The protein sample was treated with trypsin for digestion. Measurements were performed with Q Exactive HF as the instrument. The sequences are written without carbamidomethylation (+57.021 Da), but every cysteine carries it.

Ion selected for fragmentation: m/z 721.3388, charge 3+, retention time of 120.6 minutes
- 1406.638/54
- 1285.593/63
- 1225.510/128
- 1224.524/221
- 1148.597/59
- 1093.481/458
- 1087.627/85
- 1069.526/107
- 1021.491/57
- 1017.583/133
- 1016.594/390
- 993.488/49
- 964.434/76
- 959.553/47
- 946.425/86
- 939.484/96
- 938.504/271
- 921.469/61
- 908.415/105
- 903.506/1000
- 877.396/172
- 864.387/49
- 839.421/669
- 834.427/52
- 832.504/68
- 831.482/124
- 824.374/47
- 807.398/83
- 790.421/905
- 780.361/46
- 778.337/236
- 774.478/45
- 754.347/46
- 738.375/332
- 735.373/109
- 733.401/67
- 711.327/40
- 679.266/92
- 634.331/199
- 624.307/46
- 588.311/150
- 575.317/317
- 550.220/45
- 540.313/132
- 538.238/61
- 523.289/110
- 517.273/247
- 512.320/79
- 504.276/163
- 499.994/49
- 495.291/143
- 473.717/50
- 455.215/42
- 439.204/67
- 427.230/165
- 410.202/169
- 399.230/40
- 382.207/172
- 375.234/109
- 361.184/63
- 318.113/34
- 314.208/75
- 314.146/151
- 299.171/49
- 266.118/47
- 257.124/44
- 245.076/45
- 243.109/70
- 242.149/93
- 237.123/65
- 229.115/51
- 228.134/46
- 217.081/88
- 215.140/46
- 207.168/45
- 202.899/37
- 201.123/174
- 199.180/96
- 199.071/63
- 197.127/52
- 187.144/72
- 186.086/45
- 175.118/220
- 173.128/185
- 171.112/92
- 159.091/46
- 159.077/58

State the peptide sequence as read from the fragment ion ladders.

Since the precursor at m/z 721.3388 has charge 3+, its neutral mass is 2160.995 Da.

y ions, from the C-terminus, starting at water plus a proton (19.018):
y1 175.118: +156.100 = R
y3 375.234: +200.116 = possibly L/I + S, or T + V (order not shown)
y4 504.276: +129.042 = E
y5 575.317: +71.041 = A
y6 738.375: +163.058 = Y
y7 839.421: +101.046 = T
y8 938.504: +99.083 = V
y9 1069.526: +131.022 = M
y11 1285.593: +216.067 = possibly D + T, or E + S (order not shown)
From the last y ion up to MH+: 876.41 = a gap, not read here

Reading from the N-terminal end, the b series starts at a proton (1.007):
b ion 550.220: +549.213 = a gap, not read here
b ion 679.266: +129.046 = E
b ion 778.337: +99.071 = V
b ion 877.396: +99.059 = V
b ion 964.434: +87.038 = S
b ion 1093.481: +129.047 = E
b ion 1224.524: +131.043 = M

Combined: [gap 549.213]EVVSEMVTYAE[gap 200.116]R. These steps give only the mass of each gap.

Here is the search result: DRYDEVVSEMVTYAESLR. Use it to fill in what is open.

DRYD weighs 549.218, for the gap of 549.213.
SL weighs 200.116, for the gap of 200.116.
Total: 2161.000 Da calculated, 2160.995 Da from the precursor.

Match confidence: 0.99
Peak identities:
y1: 175.118
y6-NH3(2+): 361.184
y3: 375.234
b7(2+): 439.204
b8-H2O(2+): 473.717
y4: 504.276
b9-H2O(2+): 538.238
b4: 550.220
y5: 575.317
b5: 679.266
y6: 738.375
b6: 778.337
y7: 839.421
b7: 877.396
y8-NH3: 921.469
y8: 938.504
b8-H2O: 946.425
b8: 964.434
y9: 1069.526
b9: 1093.481
b10: 1224.524
y11: 1285.593
b12-H2O: 1406.638
Apparently also in the isolation window: LGANAILGVSMAVAR, 2+, precursor 721.91. Ions: b2 171.112, b3 242.149, b5 427.230, b6 540.313, y6 634.331, y7 733.401, y8 790.421, y9 903.506, y10 1016.594, y11 1087.627